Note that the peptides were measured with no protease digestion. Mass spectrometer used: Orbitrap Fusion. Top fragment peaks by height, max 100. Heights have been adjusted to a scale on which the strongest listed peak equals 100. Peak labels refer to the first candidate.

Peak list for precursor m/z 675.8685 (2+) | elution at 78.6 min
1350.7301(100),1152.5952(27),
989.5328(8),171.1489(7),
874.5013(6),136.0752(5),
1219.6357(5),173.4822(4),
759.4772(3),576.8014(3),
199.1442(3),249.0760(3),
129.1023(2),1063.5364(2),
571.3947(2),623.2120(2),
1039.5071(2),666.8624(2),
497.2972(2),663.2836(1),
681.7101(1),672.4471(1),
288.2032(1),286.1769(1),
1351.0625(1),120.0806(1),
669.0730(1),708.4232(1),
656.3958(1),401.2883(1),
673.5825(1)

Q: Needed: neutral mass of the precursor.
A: The value is 1349.722 Da, the product of (m/z − 1.00728) and 2.

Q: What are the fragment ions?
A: {"y2+": 288.2032, "y3+": 401.2883, "y5+": 571.3947, "y6+": 672.4471, "y7+": 759.4772, "y8+": 874.5013, "y9+": 989.5328, "y10+": 1152.5952, "y10++": 576.8014, "b2+": 199.1442, "b10+": 1063.5364, "b11+": 1219.6357, "a2+": 171.1489, "prec-H2O++": 666.8624, "prec+": 1350.7301, "imm. Y": 136.0752}

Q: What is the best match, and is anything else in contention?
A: VVYDDSTGLIRL
Conf.: very strong

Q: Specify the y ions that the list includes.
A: y2, y3, y5, y6, y7, y8, y9 and y10.

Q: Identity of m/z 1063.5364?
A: m/z 1063.5364 is b10+: the first 10 residues (VVYDDSTGLI), charge 1+.

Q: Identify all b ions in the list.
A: b2, b10 and b11.